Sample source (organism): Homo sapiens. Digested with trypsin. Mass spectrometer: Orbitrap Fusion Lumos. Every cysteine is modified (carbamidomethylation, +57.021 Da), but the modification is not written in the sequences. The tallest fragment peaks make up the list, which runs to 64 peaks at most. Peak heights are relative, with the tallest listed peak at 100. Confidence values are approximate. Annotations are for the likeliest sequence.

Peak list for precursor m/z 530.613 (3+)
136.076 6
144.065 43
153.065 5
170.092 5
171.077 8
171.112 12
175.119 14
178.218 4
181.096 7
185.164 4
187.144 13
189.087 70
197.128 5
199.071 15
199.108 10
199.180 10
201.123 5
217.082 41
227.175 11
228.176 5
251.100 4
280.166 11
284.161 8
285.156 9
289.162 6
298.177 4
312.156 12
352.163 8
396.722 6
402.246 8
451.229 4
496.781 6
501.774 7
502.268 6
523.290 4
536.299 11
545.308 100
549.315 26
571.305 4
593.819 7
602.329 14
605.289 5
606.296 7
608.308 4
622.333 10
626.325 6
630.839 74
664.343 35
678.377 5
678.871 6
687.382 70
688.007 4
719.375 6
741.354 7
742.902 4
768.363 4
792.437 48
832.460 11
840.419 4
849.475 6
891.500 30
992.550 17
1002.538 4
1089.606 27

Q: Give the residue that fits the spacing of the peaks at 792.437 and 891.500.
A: The gap is 99.063, which matches valine (V), residue mass 99.068.

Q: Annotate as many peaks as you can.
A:
* 175.119 = y1 +R
* 289.162 = y2 +N
* 402.246 = y3 +L
* 549.315 = y4 +F
* 664.343 = y5 +D
* 792.437 = y6 +K
* 396.722 = y6++
* 891.500 = y7 +V
* 992.550 = y8 +T
* 496.781 = y8++
* 1089.606 = y9 +P
* 545.308 = y9++
* 602.329 = y10++ +N
* 630.839 = y11++ +G
* 687.382 = y12++ +L
* 217.082 = b2 +DT
* 536.299 = y9-H2O++
* 593.819 = y10-NH3++
* 678.377 = y12-H2O++
* 678.871 = y12-NH3++
* 199.071 = b2-H2O
* 312.156 = b3-H2O
* 189.087 = a2
* 171.112 = int(LG)
* 181.096 = int(PT-H2O)
* 199.108 = int(PT)
* 201.123 = int(TV)
* 280.166 = int(PTV-H2O)
* 285.156 = int(LGN)
* 298.177 = int(PTV)

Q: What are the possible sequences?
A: {"DTLGNPTVKDFLNR": "secure"}

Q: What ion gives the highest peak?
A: At m/z 545.308 the ion is y9++, which denotes the last 9 residues (PTVKDFLNR), charge 2+.

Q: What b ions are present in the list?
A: b2.